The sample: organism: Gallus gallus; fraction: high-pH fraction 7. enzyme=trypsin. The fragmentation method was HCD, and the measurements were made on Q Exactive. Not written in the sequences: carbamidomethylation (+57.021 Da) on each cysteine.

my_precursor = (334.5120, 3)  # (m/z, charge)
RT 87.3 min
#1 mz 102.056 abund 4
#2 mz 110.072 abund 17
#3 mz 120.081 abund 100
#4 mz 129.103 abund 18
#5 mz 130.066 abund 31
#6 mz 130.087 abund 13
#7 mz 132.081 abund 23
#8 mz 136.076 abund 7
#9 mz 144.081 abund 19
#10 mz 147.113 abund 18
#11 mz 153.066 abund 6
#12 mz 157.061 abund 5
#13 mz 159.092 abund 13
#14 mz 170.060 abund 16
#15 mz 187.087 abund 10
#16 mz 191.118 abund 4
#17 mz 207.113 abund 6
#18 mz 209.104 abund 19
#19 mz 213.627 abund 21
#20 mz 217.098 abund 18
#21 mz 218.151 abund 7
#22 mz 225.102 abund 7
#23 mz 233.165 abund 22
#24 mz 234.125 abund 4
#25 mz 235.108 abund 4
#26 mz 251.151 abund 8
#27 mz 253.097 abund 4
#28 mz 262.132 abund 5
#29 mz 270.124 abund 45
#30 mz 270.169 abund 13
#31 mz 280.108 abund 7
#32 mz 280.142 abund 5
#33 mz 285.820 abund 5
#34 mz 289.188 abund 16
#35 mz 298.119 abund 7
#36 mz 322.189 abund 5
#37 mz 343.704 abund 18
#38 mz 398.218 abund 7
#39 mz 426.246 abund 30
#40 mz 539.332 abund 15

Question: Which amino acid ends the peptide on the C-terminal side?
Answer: The residue is lysine (K).

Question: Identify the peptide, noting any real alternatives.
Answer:
#1 EWFLHAAK (near certain, 99%)

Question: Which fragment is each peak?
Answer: 102.056: a(1) | 110.072: imm(H) | 120.081: imm(F) | 129.103: y(1)-H2O | 130.087: y(1)-NH3 | 147.113: y(1) | 159.092: imm(W) | 209.104: internal HA | 213.627: y(4)++ | 218.151: y(2) | 251.151: internal LH | 270.169: y(5)++ | 280.142: internal HAA | 289.188: y(3) | 298.119: b(2)-H2O | 322.189: internal LHA | 343.704: y(6)++ | 398.218: internal FLH | 426.246: y(4) | 539.332: y(5)

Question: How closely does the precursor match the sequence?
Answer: +1.1 ppm, based on a calculated m/z of 334.5116.

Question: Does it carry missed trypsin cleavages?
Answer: It has none.

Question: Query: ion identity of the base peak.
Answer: That peak, m/z 120.081, is imm(F): the immonium ion of phenylalanine.

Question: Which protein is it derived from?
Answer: Glucose-6-phosphate isomerase (GPI, A0A8V0XXA9, Gallus gallus), residues 226 to 233 (shared; other genes: 1).